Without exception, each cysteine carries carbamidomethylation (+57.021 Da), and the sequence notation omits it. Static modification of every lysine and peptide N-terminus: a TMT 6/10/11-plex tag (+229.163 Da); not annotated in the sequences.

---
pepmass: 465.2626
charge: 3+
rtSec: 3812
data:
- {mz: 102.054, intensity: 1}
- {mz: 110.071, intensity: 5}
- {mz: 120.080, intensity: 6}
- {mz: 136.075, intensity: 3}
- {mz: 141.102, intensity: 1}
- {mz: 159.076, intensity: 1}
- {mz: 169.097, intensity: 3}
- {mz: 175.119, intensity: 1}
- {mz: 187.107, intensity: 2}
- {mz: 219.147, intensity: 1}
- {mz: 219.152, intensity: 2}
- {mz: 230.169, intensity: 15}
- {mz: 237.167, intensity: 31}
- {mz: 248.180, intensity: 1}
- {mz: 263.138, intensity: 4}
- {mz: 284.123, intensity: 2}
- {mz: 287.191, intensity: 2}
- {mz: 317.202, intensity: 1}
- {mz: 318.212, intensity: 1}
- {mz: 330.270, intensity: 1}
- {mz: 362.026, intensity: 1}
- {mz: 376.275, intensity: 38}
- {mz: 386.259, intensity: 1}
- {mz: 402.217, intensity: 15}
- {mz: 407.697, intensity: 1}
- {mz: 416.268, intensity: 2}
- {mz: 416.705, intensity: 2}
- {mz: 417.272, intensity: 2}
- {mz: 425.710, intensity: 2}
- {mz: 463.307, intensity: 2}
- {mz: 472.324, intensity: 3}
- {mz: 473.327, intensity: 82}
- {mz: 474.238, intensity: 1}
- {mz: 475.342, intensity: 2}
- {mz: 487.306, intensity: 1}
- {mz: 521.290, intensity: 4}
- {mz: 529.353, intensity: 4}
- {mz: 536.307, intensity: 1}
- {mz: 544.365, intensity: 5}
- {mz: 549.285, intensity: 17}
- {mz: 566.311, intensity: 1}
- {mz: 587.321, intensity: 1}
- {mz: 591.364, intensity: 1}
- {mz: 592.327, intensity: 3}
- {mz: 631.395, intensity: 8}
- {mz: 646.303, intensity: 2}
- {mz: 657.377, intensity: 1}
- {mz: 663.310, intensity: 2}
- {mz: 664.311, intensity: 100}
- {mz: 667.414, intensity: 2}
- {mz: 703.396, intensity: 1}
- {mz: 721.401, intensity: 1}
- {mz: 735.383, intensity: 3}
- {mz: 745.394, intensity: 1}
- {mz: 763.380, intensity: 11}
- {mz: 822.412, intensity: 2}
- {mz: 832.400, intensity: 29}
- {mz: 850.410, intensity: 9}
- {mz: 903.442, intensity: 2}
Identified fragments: b4 = 664.31; y2 = 473.33; y1 = 376.28; y2(2+) = 237.17; b6-18 = 832.40; b3 = 549.29; b2 = 402.22; tag ion = 230.17; b5 = 763.38; b6 = 850.41; y4 = 631.40; F immonium = 120.08; y3 = 544.37; a3 = 521.29; int AP = 169.10; a5 = 735.38; int VS = 187.11; b1 = 287.19; a6 = 822.41; b4-18 = 646.30; b7-18 = 903.44; int AP-28 = 141.10; int SA = 159.08
Candidate: GDFDVSAPK (99%)
Modifications: only the fixed ones
Monoisotopic mass: 1392.7655 Da
Precursor mass error: +0.4 ppm
Matched intensity: 86%
Bonds covered: 8 of 8
Protein match: AHNAK nucleoprotein (AHNAK, A0ABI8ARF9)
Order taken from the database: none

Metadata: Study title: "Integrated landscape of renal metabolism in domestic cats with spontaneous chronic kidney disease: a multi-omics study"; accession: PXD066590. The origin of the sample is Felis catus. Sample conditions: material: kidney cortex. Proteins were proteolysed with trypsin. Acquired on Orbitrap Fusion Lumos.